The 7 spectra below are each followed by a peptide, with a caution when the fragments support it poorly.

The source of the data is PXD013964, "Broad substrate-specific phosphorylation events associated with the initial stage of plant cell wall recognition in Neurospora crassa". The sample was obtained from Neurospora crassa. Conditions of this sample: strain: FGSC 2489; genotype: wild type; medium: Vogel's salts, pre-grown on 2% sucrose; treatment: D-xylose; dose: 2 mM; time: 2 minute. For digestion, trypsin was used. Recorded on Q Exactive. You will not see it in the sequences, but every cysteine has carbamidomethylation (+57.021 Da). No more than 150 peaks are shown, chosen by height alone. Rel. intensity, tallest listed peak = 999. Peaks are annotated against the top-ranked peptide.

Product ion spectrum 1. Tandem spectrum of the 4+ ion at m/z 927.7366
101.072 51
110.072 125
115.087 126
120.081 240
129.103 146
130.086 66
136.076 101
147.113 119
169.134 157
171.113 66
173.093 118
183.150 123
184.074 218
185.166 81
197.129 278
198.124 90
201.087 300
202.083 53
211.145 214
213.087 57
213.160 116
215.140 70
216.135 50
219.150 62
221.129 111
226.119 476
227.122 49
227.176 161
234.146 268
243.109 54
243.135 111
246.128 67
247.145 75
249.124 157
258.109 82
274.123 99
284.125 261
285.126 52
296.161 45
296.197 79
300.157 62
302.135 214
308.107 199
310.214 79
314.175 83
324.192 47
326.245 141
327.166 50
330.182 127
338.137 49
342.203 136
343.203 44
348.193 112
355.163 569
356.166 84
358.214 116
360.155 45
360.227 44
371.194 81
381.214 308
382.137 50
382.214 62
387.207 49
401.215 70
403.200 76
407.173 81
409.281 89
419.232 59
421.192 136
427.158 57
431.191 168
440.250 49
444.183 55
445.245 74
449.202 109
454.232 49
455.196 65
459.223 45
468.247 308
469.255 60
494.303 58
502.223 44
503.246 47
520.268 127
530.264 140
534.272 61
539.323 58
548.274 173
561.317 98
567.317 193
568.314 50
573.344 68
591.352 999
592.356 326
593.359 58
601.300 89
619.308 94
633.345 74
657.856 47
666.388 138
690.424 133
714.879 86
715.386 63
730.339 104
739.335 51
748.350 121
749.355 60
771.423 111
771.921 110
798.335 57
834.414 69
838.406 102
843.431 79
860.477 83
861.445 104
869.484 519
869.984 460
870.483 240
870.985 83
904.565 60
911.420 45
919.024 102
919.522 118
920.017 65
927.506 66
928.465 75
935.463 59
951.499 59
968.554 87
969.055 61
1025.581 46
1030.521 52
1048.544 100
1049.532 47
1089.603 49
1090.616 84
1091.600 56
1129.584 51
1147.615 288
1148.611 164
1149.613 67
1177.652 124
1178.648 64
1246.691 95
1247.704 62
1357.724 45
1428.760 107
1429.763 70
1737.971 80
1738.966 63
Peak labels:
| m/z | ion |
|---|---|
| 147.113 | y1 |
| 234.146 | y2 |
| 381.214 | y3 |
| 494.303 | y4 |
| 591.352 | y5 |
| 690.424 | y6 |
| 904.565 | y8 |
| 1090.616 | y10 |
| 1177.652 | y11 |
| 657.856 | y12²⁺ |
| 1428.760 | y14 |
| 714.879 | y14²⁺ |
| 771.423 | y15²⁺ |
| 1737.971 | y17 |
| 869.484 | y17²⁺ |
| 919.024 | y18²⁺ |
| 968.554 | y19²⁺ |
| 1089.603 | y21²⁺ |
| 201.087 | b2 |
| 302.135 | b3 |
| 449.202 | b4 |
| 548.274 | b5 |
| 619.308 | b6 |
| 748.350 | b7 |
| 861.445 | b8 |
| 129.103 | y1-H2O |
| 130.086 | y1-NH3 |
| 216.135 | y2-H2O |
| 573.344 | y5-H2O |
| 860.477 | y17-H2O²⁺ |
| 284.125 | b3-H2O |
| 431.191 | b4-H2O |
| 530.264 | b5-H2O |
| 601.300 | b6-H2O |
| 730.339 | b7-H2O |
| 843.431 | b8-H2O |
| 173.093 | a2 |
| 169.134 | VP-CO internal |
| 171.113 | VA internal |
| 183.150 | PL-CO internal |
| 184.074 | NS-H2O internal |
| 185.166 | LV-CO internal |
| 197.129 | VP internal |
| 198.124 | PQ-CO internal |
| 202.083 | NS internal |
| 211.145 | PL internal |
| 213.160 | LV internal |
| 215.140 | TI internal |
| 219.150 | FV-CO internal |
| 221.129 | TF-CO internal |
| 226.119 | PQ internal |
| 243.109 | AGN internal |
| 243.135 | EI internal |
| 247.145 | FV internal |
| 249.124 | TF internal |
| 258.109 | QE internal |
| 296.161 | AEI-H2O internal |
| 296.197 | VVP internal |
| 300.157 | VAE internal |
| 310.214 | PVI internal |
| 314.175 | AEI internal |
| 324.192 | ELV-H2O internal |
| 330.182 | TFV-H2O internal |
| 342.203 | ELV internal |
| 348.193 | TFV internal |
| 355.163 | PQE internal |
| 358.214 | PLF internal |
| 371.194 | QEL internal |
| 409.281 | LVVP internal |
| 419.232 | TFVA internal |
| 445.245 | PLFS internal |
| 468.247 | PQEL internal |
| 561.317 | PVIGGH internal |
| 567.317 | PQELV internal |
| 666.388 | PQELVV internal |
| 101.072 | imm. Q |
| 110.072 | imm. H |
| 120.081 | imm. F |
| 227.122 | PQ internal 13C |
| 285.126 | b3-H2O 13C |
| 343.203 | ELV internal 13C |
| 356.166 | PQE internal 13C |
| 382.214 | y3 13C |
| 469.255 | PQEL internal 13C |
| 592.356 | y5 13C |
| 593.359 | y5 13C2 |
| 715.386 | y14²⁺ 13C |
| 749.355 | b7 13C |
| 771.921 | y15²⁺ 13C |
| 869.984 | y17²⁺ 13C |
| 870.483 | y17²⁺ 13C2 |
| 870.985 | y17²⁺ 13C3 |
| 919.522 | y18²⁺ 13C |
| 920.017 | y18²⁺ 13C2 |
| 969.055 | y19²⁺ 13C |
| 1178.648 | y11 13C |
| 1429.763 | y14 13C |
| 1738.966 | y17 13C |
Candidate sequences:
1. AETFVAEIAGNSNPQELVVPVIGGHSGETIVPLFSK picked at isotope +1	low
2. AETFVAEIAGN(deam)SNPQELVVPVIGGHSGETIVPLFSK	very low
3. AETFVAEIAGNSN(deam)PQELVVPVIGGHSGETIVPLFSK	very low
Either deamidation, or the instrument picked a heavier isotope.
From protein: Malate dehydrogenase (tca-16, U9WGI5)
Neutral mass: 3706.917 Da (M+1 peak)

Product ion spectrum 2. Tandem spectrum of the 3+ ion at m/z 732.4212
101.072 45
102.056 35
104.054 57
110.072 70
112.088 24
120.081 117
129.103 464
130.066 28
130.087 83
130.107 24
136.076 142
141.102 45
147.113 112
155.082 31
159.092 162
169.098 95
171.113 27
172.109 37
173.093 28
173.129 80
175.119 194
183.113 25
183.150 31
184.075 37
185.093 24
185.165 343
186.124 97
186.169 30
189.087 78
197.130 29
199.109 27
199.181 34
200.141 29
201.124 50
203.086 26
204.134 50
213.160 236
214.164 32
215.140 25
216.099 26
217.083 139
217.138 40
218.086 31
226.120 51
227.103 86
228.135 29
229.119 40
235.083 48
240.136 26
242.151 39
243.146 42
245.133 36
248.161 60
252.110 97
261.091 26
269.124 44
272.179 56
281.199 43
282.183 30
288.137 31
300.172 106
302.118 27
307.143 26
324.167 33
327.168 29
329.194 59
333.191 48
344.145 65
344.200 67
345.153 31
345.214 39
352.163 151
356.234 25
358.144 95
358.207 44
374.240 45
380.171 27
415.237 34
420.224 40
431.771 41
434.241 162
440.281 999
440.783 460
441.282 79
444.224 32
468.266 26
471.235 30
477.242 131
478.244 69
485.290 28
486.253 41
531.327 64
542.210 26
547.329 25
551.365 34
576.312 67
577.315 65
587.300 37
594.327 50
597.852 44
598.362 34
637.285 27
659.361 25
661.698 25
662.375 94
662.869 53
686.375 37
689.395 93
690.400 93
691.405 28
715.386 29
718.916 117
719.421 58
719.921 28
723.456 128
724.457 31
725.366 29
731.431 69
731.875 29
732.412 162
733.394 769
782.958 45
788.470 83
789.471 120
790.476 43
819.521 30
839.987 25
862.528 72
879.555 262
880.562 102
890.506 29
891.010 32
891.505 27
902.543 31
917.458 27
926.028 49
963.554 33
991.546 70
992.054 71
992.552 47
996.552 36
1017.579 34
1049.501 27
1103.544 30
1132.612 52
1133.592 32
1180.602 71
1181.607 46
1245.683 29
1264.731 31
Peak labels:
| m/z | ion |
|---|---|
| 175.119 | y1 |
| 329.194 | y3 |
| 485.290 | y4 |
| 356.234 | y6²⁺ |
| 879.555 | y8 |
| 440.281 | y8²⁺ |
| 597.852 | y11²⁺ |
| 662.375 | y12²⁺ |
| 718.916 | y13²⁺ |
| 782.958 | y14²⁺ |
| 839.987 | y15²⁺ |
| 890.506 | y16²⁺ |
| 926.028 | y17²⁺ |
| 991.546 | y18²⁺ |
| 213.160 | b2 |
| 344.200 | b3 |
| 415.237 | b4 |
| 468.266 | y4-NH3 |
| 862.528 | y8-NH3 |
| 431.771 | y8-NH3²⁺ |
| 185.165 | a2 |
| 282.183 | PAL internal |
| 551.365 | PALIR internal |
| 102.056 | imm. E |
| 104.054 | imm. M |
| 112.088 | imm. R-NH3 |
| 186.169 | a2 13C |
| 214.164 | b2 13C |
| 440.783 | y8²⁺ 13C |
| 441.282 | y8²⁺ 13C2 |
| 719.421 | y13²⁺ 13C |
| 719.921 | y13²⁺ 13C2 |
| 880.562 | y8 13C |
| 891.010 | y16²⁺ 13C |
| 891.505 | y16²⁺ 13C2 |
| 992.054 | y18²⁺ 13C |
| 992.552 | y18²⁺ 13C2 |
Candidate sequences:
1. VIMATNKIESLDPALIRPGR picked at isotope +1	very high
Theoretical neutral mass: 2193.2304 Da
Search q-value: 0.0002
From protein: 26S proteasome regulatory subunit 4 homolog (rpt-2, F5HCG6)
Neutral mass: 2194.242 Da (M+1 peak)

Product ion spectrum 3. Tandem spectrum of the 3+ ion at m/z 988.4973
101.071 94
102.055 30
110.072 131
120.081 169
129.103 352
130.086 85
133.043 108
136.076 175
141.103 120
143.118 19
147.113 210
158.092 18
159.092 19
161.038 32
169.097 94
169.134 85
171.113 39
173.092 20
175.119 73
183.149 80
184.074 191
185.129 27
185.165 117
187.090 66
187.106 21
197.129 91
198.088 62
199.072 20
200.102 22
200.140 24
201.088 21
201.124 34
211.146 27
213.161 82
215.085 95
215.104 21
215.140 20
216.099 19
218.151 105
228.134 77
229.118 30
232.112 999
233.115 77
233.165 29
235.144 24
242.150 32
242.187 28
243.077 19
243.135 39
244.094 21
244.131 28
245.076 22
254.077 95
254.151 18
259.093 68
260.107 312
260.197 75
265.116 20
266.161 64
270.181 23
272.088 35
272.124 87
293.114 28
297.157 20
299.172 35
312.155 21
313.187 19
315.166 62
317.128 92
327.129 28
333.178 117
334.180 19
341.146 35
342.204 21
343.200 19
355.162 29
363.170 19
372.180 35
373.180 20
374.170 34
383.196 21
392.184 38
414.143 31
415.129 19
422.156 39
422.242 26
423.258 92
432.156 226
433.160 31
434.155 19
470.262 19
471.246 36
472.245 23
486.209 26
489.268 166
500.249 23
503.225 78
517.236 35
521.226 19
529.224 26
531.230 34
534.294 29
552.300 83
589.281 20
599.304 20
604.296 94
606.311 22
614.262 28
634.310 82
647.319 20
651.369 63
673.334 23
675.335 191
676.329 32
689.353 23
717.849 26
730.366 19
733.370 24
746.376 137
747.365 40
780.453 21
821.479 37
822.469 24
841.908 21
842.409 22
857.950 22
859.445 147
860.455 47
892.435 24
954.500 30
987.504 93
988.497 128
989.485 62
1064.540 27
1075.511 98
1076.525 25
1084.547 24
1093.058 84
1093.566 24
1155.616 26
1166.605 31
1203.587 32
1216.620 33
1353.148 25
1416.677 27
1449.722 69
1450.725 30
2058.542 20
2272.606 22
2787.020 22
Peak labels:
| m/z | ion |
|---|---|
| 147.113 | y1 |
| 260.197 | y2 |
| 423.258 | y3 |
| 552.300 | y4 |
| 651.369 | y5 |
| 821.479 | y7 |
| 1449.722 | y13 |
| 857.950 | y15²⁺ |
| 1216.620 | y22²⁺ |
| 260.107 | b2 |
| 317.128 | b3 |
| 432.156 | b4 |
| 531.230 | b5 |
| 129.103 | y1-H2O |
| 130.086 | y1-NH3 |
| 242.187 | y2-H2O |
| 534.294 | y4-H2O |
| 414.143 | b4-H2O |
| 614.262 | b6-H2O |
| 133.043 | a1 |
| 232.112 | a2 |
| 503.225 | a5 |
| 242.150 | AVA internal |
| 270.181 | VAV internal |
| 272.124 | VGD internal |
| 374.170 | VEY-H2O internal |
| 392.184 | VEY internal |
| 102.055 | imm. E |
| 110.072 | imm. H |
| 120.081 | imm. F |
| 136.076 | imm. Y |
| 233.115 | a2 13C |
| 433.160 | b4 13C |
| 1450.725 | y13 13C |
Candidate sequences:
1. CVGDVTFGPMLAHKAEEEAVAVVEYIK picked at isotope +1	high
Theoretical neutral mass: 2961.4616 Da
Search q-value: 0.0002
From protein: Dihydrolipoyl dehydrogenase (NCU02407, Q7S477)
Neutral mass: 2962.470 Da (M+1 peak)

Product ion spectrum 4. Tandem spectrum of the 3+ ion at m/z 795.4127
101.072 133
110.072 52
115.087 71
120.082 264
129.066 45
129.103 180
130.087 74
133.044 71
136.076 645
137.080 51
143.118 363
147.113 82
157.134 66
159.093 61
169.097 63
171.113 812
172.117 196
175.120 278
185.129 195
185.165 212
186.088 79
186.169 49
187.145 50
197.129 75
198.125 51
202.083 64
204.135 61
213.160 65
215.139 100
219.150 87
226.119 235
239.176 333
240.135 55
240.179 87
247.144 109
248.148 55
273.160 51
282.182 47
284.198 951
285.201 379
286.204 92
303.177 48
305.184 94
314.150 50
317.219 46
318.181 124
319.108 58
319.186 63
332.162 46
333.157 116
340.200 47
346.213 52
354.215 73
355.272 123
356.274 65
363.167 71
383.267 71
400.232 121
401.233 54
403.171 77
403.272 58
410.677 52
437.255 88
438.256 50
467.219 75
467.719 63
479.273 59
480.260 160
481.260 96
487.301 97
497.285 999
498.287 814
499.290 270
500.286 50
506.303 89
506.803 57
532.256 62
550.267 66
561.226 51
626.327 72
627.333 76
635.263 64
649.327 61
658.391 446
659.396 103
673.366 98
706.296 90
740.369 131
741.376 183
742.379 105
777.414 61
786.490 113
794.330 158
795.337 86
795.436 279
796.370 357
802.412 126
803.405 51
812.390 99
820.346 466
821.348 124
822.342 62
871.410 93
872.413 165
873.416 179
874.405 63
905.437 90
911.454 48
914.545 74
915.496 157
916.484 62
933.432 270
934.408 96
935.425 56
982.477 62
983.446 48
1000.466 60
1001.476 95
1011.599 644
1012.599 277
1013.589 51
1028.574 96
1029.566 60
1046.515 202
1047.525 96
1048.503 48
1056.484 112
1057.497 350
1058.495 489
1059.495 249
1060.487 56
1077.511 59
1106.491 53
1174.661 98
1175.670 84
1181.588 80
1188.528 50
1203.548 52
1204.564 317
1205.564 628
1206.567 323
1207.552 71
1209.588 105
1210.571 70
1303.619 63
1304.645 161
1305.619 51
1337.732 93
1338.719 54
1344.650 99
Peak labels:
| m/z | ion |
|---|---|
| 175.120 | y1 |
| 658.391 | y6 |
| 786.490 | y7 |
| 914.545 | y8 |
| 1011.599 | y9 |
| 506.303 | y9²⁺ |
| 1174.661 | y10 |
| 1337.732 | y11 |
| 635.263 | b5 |
| 820.346 | b7 |
| 410.677 | b7²⁺ |
| 933.432 | b8 |
| 467.219 | b8²⁺ |
| 1046.515 | b9 |
| 1209.588 | b10 |
| 905.437 | a8 |
| 1181.588 | a10 |
| 282.182 | PLA internal |
| 354.215 | PQK internal |
| 101.072 | imm. Q |
| 136.076 | imm. Y |
| 137.080 | imm. Y 13C |
| 467.719 | b8²⁺ 13C |
| 506.803 | y9²⁺ 13C |
| 659.396 | y6 13C |
| 821.348 | b7 13C |
| 1012.599 | y9 13C |
| 1047.525 | b9 13C |
| 1175.670 | y10 13C |
Candidate sequences:
1. RMDTMANILYYPQKPLATTR picked at isotope +1	very high
Theoretical neutral mass: 2382.2188 Da
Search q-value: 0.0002
From protein: DNA-directed RNA polymerase subunit beta (NCU05120, Q7RYF4)
Neutral mass: 2383.216 Da (M+1 peak)

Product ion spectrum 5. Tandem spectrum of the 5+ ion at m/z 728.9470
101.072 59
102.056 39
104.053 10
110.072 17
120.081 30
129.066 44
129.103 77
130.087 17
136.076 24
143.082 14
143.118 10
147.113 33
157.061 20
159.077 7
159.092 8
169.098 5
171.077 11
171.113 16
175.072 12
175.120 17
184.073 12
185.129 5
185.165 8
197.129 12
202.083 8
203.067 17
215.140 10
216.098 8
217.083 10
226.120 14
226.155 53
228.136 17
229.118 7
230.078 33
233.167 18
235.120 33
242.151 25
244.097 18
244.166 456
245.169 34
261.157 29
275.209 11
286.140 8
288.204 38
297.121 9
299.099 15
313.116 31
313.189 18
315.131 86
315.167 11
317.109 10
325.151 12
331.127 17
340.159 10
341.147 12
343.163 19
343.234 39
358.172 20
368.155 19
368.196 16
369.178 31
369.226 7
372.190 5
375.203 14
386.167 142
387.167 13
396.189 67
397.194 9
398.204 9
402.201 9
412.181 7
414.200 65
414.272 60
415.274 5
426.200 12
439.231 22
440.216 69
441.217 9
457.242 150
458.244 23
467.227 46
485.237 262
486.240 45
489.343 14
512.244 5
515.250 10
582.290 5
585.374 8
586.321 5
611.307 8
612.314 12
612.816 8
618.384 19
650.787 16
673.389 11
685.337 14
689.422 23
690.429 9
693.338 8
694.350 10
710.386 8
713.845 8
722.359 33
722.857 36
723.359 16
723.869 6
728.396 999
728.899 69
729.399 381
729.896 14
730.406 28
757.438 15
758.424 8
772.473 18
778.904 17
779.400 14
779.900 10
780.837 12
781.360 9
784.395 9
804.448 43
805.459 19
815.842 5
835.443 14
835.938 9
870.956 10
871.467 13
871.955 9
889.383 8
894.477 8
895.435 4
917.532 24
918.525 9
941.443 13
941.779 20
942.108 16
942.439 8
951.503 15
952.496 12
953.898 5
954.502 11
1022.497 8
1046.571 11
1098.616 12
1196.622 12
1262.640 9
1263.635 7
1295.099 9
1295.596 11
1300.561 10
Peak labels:
| m/z | ion |
|---|---|
| 147.113 | y1 |
| 275.209 | y2 |
| 489.343 | y4 |
| 618.384 | y5 |
| 689.422 | y6 |
| 804.448 | y7 |
| 917.532 | y8 |
| 1046.571 | y9 |
| 1262.640 | y11 |
| 941.443 | y24³⁺ |
| 129.066 | b2 |
| 216.098 | b3 |
| 331.127 | b4 |
| 129.103 | y1-H2O |
| 130.087 | y1-NH3 |
| 313.116 | b4-H2O |
| 101.072 | a2 |
| 102.056 | imm. E |
| 104.053 | imm. M |
| 110.072 | imm. H |
| 120.081 | imm. F |
| 136.076 | imm. Y |
| 690.429 | y6 13C |
| 941.779 | y24³⁺ 13C |
| 942.108 | y24³⁺ 13C2 |
| 942.439 | y24³⁺ 13C3 |
| 1263.635 | y11 13C |
Candidate sequences:
1. GASDGGIFIPHSENRFPGYDMESEELDAETLKK picked at isotope +1	moderate
2. GASDGGIFIPHSEN(deam)RFPGYDMESEELDAETLKK	very low
Either deamidation, or the instrument picked a heavier isotope.
From protein: Large ribosomal subunit protein uL18 (rpl-5, O59953)
Neutral mass: 3639.699 Da (M+1 peak)

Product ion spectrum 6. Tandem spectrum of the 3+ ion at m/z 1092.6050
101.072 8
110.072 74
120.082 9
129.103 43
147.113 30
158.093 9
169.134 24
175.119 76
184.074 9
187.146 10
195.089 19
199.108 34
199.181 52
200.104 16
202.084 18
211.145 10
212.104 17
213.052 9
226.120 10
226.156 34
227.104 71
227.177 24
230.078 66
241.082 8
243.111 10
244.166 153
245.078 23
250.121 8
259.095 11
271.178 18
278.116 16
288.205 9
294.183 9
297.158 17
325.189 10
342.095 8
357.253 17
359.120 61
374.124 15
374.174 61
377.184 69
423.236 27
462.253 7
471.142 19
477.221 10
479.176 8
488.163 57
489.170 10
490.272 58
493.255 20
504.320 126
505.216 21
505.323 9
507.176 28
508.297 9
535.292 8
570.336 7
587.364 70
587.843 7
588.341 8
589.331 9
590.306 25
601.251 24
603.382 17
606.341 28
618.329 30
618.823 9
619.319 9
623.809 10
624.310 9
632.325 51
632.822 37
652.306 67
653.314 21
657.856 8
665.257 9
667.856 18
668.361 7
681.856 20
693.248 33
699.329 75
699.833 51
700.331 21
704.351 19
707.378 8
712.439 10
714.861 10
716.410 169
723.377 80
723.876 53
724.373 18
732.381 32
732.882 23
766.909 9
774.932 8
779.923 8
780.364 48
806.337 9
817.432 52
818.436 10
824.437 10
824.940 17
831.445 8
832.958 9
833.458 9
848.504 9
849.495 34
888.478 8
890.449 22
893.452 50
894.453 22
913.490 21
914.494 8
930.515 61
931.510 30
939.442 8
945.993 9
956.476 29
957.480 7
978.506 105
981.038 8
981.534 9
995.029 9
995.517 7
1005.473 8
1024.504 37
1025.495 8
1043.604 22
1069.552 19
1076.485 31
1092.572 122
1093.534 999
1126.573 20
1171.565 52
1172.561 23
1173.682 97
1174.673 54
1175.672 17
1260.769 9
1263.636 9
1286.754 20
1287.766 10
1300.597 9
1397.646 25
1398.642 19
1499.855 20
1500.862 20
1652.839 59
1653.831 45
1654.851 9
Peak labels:
| m/z | ion |
|---|---|
| 147.113 | y1 |
| 244.166 | y2 |
| 357.253 | y3 |
| 712.439 | y6 |
| 849.495 | y7 |
| 1173.682 | y10 |
| 1286.754 | y11 |
| 1499.855 | y14 |
| 230.078 | b2 |
| 359.120 | b3 |
| 488.163 | b4 |
| 601.251 | b5 |
| 956.476 | b8 |
| 1069.552 | b9 |
| 1126.573 | b10 |
| 1263.636 | b11 |
| 632.325 | b11²⁺ |
| 681.856 | b12²⁺ |
| 732.381 | b13²⁺ |
| 824.437 | b15²⁺ |
| 888.478 | b16²⁺ |
| 995.029 | b19²⁺ |
| 129.103 | y1-H2O |
| 226.156 | y2-H2O |
| 213.052 | b2-NH3 |
| 342.095 | b3-NH3 |
| 471.142 | b4-NH3 |
| 939.442 | b8-NH3 |
| 623.809 | b11-NH3²⁺ |
| 723.377 | b13-H2O²⁺ |
| 779.923 | b14-H2O²⁺ |
| 202.084 | a2 |
| 243.111 | QGG internal |
| 325.189 | LPN internal |
| 493.255 | NIHQ internal |
| 590.306 | PNIHQ internal |
| 704.351 | PNIHQN internal |
| 101.072 | imm. Q |
| 110.072 | imm. H |
| 489.170 | b4 13C |
| 624.310 | b11-NH3²⁺ 13C |
| 632.822 | b11²⁺ 13C |
| 723.876 | b13-H2O²⁺ 13C |
| 724.373 | b13-H2O²⁺ 13C2 |
| 732.882 | b13²⁺ 13C |
| 824.940 | b15²⁺ 13C |
| 957.480 | b8 13C |
| 1287.766 | y11 13C |
| 1500.862 | y14 13C |
Candidate sequences:
1. NDEELNKLLGHVTIAQGGVLPNIHQNLLPK picked at isotope +1	very high
Theoretical neutral mass: 3273.7834 Da
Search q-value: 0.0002
From protein: Histone H2A (hh2a, Q8X132)
Neutral mass: 3274.793 Da (M+1 peak)

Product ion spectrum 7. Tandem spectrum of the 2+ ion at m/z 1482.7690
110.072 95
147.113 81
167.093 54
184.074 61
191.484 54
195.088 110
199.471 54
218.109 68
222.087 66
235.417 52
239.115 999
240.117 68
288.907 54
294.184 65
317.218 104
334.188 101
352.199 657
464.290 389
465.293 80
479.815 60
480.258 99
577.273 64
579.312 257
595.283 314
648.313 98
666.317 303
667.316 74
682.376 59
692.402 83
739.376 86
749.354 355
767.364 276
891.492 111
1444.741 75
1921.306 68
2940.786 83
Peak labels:
| m/z | ion |
|---|---|
| 147.113 | y1 |
| 317.218 | y3 |
| 464.290 | y4 |
| 579.312 | y5 |
| 692.402 | y6 |
| 891.492 | y8 |
| 1444.741 | y13 |
| 239.115 | b2 |
| 352.199 | b3 |
| 480.258 | b4 |
| 595.283 | b5 |
| 666.317 | b6 |
| 767.364 | b7 |
| 334.188 | b3-H2O |
| 577.273 | b5-H2O |
| 648.313 | b6-H2O |
| 749.354 | b7-H2O |
| 739.376 | a7 |
| 110.072 | imm. H |
| 240.117 | b2 13C |
| 465.293 | y4 13C |
| 667.316 | b6 13C |
Candidate sequences:
1. THLQDATPLTLAQEFSGYVAQLDFGIK picked at isotope +1	very high
Theoretical neutral mass: 2962.5076 Da
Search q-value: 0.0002
From protein: fumarate hydratase (tca-14, Q7S3Z6)
Neutral mass: 2963.523 Da (M+1 peak)